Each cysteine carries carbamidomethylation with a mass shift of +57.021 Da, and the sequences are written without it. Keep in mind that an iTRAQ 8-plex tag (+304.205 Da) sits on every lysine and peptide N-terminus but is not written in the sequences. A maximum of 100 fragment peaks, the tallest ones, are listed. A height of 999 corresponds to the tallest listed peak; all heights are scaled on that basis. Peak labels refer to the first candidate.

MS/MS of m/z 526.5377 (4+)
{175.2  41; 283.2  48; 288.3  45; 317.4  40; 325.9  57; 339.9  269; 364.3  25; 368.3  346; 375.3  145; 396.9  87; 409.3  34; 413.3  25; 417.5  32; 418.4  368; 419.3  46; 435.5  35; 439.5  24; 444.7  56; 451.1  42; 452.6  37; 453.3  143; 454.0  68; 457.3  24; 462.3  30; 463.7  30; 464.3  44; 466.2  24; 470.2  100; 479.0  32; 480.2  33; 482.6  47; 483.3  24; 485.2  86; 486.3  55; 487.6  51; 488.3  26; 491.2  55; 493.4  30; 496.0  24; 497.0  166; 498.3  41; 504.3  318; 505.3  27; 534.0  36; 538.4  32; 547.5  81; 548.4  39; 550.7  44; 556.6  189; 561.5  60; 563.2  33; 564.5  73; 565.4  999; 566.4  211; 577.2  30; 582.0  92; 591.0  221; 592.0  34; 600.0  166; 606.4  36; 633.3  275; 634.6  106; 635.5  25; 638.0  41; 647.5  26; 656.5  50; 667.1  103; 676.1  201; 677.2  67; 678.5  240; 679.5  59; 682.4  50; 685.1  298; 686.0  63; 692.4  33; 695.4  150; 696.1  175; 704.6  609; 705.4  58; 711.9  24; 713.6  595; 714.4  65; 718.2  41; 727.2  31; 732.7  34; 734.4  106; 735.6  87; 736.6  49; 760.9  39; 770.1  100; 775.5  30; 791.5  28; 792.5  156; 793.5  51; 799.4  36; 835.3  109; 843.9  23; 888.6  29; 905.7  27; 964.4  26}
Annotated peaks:
mz,ion
175.2,y1
288.3,y2
339.9,b3²⁺
375.3,y3
396.9,b5²⁺
418.4,b1
419.3,b1 iso1
453.3,b6²⁺
497.0,b7²⁺
504.3,y4
505.3,y4 iso1
547.5,y9-H2O²⁺ or b2-H2O
556.6,y9²⁺
565.4,b2
566.4,b2 iso1
591.0,y10-H2O²⁺
600.0,y10²⁺
633.3,y5
678.5,b3
679.5,b3 iso1
685.1,y12²⁺
704.6,y13-H2O²⁺
713.6,y13²⁺
734.4,y6
770.1,y14²⁺
792.5,b5
793.5,b5 iso1
835.3,y7
905.7,b6
964.4,y8
Rank 1: LFIGGLSFETTEESLR
Certainty: 0.99
Lower-ranked matches: n/a
Modifications: only the fixed ones | Mass error: +0.7 ppm | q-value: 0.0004 | Neutral mass: 2102.122 Da

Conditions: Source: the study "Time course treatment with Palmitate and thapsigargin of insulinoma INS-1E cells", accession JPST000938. The sample under study is from Rattus rattus. Conditions of this sample: material: INS-1E insulinoma cells; strain: INS-1E. Proteolysis: trypsin. Acquisition details: instrument LTQ Orbitrap Velos, fragmentation CID. Fragment masses are of low resolution, good to about 0.5 m/z.